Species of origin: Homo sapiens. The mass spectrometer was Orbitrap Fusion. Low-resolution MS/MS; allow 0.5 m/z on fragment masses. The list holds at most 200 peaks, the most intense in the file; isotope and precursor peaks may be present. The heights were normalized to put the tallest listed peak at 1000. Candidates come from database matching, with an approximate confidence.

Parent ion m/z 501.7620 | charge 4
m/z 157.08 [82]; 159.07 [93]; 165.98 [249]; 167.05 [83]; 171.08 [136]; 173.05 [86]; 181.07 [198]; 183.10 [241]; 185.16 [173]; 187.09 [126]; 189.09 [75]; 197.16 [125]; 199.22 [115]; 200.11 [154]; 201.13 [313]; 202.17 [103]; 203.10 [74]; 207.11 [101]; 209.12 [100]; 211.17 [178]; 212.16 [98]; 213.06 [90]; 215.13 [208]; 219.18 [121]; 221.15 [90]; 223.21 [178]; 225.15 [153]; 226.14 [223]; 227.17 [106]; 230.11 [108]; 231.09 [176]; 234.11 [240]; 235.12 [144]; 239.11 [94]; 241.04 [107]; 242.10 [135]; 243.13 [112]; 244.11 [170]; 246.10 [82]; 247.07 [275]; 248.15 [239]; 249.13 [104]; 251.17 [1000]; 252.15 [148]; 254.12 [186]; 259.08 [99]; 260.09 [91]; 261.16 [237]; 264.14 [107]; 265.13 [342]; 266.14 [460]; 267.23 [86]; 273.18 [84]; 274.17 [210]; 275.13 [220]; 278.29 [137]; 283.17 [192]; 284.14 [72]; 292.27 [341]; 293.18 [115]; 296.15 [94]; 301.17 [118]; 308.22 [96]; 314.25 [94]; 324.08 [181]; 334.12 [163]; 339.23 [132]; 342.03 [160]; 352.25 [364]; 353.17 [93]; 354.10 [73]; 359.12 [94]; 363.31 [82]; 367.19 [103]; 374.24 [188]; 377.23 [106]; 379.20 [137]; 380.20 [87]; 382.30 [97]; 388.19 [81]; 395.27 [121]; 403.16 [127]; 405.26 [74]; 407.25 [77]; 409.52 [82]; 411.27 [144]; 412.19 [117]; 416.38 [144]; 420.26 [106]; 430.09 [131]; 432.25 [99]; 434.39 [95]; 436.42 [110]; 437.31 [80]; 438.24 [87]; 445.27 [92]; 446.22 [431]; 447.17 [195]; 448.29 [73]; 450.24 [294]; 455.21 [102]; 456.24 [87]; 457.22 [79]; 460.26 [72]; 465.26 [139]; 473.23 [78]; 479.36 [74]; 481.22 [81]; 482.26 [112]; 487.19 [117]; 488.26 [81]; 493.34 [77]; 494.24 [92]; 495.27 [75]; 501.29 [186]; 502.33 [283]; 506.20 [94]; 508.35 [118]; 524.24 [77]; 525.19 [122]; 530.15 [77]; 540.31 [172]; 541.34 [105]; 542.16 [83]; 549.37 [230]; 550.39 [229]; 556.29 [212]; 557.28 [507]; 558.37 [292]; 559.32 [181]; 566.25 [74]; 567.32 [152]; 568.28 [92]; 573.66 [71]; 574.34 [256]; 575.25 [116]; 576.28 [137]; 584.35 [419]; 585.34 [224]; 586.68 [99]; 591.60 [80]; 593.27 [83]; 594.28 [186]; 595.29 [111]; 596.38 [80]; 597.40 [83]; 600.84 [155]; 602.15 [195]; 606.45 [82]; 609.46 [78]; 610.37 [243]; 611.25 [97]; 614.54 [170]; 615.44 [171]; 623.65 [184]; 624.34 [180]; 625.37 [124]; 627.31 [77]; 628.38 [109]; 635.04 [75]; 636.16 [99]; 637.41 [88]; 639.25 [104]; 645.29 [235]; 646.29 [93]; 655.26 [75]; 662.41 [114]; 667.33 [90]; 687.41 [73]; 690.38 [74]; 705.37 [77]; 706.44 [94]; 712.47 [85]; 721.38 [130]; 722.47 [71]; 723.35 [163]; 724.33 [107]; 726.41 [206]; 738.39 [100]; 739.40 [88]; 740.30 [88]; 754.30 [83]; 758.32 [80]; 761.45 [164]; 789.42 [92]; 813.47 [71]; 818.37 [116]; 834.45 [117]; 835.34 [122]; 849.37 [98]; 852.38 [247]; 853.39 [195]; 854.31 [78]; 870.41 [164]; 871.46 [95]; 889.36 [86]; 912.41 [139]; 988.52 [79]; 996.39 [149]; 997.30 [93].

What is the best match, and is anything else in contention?
LHTLEEEK[Label:13C(6)15N(2)]EELAQYQK[Label:13C(6)15N(2)]
Match confidence: 0.99
Other possibilities: nothing close

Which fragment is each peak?
y2 (283.17), y3 (446.22), y4 (574.34), y5 (645.29), y6 (758.32), b2 (251.17), b3 (352.25), b4 (465.26), b5 (594.28), b6 (723.35), b7 (852.38), b8 (988.52), y2-H2O (265.13), y2-NH3 (266.14), y4-NH3 (557.28), y5-H2O (627.31), b6-H2O (705.37), b3+i (353.17), y4+i (575.25), y5+i (646.29)

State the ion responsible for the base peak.
m/z 251.17 is b2: the first 2 residues (LH), charge 1+.

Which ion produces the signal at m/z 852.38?
You are looking at b7 at m/z 852.38, which corresponds to the first 7 residues (LHTLEEE), charge 1+.

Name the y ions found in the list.
y2, y3, y4, y5 and y6.